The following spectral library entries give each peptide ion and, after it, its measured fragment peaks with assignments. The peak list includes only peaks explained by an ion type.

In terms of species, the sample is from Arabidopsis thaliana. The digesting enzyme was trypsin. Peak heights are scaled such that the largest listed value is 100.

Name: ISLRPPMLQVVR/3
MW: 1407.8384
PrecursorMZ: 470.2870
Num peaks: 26
173.128 5 a2
175.119 5 y1
201.123 4 b2
257.161 1 y2-NH3
270.191 2 int(LR)
274.187 2 y2
284.184 4 b5 2+
332.711 1 b6 2+
357.225 6 int(SLR)
373.256 5 y3
484.289 1 y4-NH3
501.314 8 y4
539.814 1 y9-NH3 2+
548.327 4 y9 2+
596.354 1 y10-NH3 2+
604.868 26 y10 2+
614.398 6 y5
639.379 2 y11-H2O 2+
639.875 5 y11-NH3 2+
648.385 100 y11 2+
745.438 1 y6
767.459 2 a7
795.454 7 b7
842.491 2 y7
908.537 1 b8
939.542 12 y8
Certainty: 99%

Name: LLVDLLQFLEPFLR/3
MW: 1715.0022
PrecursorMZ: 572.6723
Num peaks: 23
175.118 13 y1
199.180 26 a2
215.136 5 int(LE-CO)
227.174 22 b2
229.118 5 int(DL)
242.148 6 int(LQ)
243.133 8 int(LE)
266.665 17 y4 2+
328.188 11 int(LVD)
342.202 8 int(DLL)
435.272 12 y3
441.269 20 b4
516.287 6 y8-H2O 2+
532.323 100 y4
554.355 18 b5
661.365 40 y5
667.431 12 b6
774.448 36 y6
795.496 9 b7
921.517 33 y7
942.566 11 b8
1032.557 10 y8-NH3
1049.573 15 y8
Certainty: 99%

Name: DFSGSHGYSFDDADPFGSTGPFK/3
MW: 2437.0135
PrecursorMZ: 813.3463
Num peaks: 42
147.112 5 y1
159.076 5 int(TG)
185.091 4 int(DP-CO)
187.071 5 int(DA)
213.086 4 int(DP)
217.133 18 int(PF-CO)
231.060 6 int(DD)
235.107 47 a2
245.128 9 int(PF)
263.102 15 b2
302.098 9 int(DDA)
302.149 5 int(PFG)
350.135 6 b3
378.128 4 int(FDD)
391.233 9 y3
417.125 5 int(DDAD)
448.255 16 y4
465.160 4 int(SFDD)
469.242 59 y9 2+
526.755 4 y10 2+
549.300 11 y5
603.250 4 a6
613.234 4 b6-H2O
631.246 7 b6
636.333 10 y6
658.248 5 b12 2+
688.266 7 b7
693.355 53 y7
823.337 7 a8
840.422 39 y8
851.329 21 b8
919.464 5 y9-H2O
920.352 8 b9-H2O
937.473 100 y9
1052.500 19 y10
1067.423 5 b10-H2O
1085.428 7 b10
1200.455 12 b11
1315.482 11 b12
1386.518 7 b13
1483.537 4 b14-H2O
1501.540 26 b14
Certainty: 99%